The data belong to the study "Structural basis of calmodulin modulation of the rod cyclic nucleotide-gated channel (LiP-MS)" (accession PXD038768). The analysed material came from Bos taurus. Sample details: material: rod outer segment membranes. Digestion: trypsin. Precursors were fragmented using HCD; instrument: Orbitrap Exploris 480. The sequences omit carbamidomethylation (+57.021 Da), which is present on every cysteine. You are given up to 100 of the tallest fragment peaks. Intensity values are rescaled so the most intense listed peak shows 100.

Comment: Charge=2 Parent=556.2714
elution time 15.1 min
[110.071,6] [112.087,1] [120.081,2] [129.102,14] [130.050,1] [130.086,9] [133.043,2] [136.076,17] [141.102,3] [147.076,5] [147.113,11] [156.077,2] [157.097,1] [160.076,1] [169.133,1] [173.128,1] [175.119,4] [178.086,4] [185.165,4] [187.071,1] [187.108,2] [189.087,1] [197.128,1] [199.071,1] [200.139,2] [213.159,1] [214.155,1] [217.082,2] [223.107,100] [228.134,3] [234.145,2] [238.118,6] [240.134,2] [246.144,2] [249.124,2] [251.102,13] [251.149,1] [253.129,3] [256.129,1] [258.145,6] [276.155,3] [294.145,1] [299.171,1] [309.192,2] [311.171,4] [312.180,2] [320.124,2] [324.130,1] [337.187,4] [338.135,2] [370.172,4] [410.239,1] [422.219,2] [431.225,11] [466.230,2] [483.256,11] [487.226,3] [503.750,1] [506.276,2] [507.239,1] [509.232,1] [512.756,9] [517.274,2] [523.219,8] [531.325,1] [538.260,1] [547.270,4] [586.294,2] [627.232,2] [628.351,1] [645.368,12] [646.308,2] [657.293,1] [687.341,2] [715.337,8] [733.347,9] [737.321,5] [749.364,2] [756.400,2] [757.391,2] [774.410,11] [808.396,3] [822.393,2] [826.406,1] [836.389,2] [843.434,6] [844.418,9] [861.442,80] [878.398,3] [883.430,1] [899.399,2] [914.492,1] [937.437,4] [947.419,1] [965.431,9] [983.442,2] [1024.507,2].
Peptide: SYSENRVEK (near certain, 99%)
Elemental formula: C46H74N14O18
Monoisotopic mass: 1110.5306 Da
Backbone bonds with an ion: 8 of 8
Neutral mass: 1110.528 Da
Order taken from the database: none
Annotated peaks: 223.107 -> a2, 861.442 -> y7, 136.076 -> Imm-Y, 129.102 -> y1-H2O, 251.102 -> b2, 645.368 -> y5, 147.113 -> y1, 774.410 -> y6, 431.225 -> y7++, 512.756 -> y8++, 965.431 -> b8, 130.086 -> y1-NH3, 844.418 -> y7-NH3, 843.434 -> y7-H2O, 258.145 -> y2-H2O, 737.321 -> b6, 937.437 -> a8, 547.270 -> prec-H2O++, 487.226 -> int SENR, 808.396 -> a7, 276.155 -> y2, 836.389 -> b7, 338.135 -> b3, 320.124 -> b3-H2O, 757.391 -> y6-NH3, 217.082 -> int SE, 756.400 -> y6-H2O, 422.219 -> y7-H2O++, 1024.507 -> y8, 531.325 -> y4, 189.087 -> int SE-CO, 112.087 -> Imm-R-NH3, 199.071 -> int SE-H2O, 503.750 -> y8-H2O++, 947.419 -> b8-H2O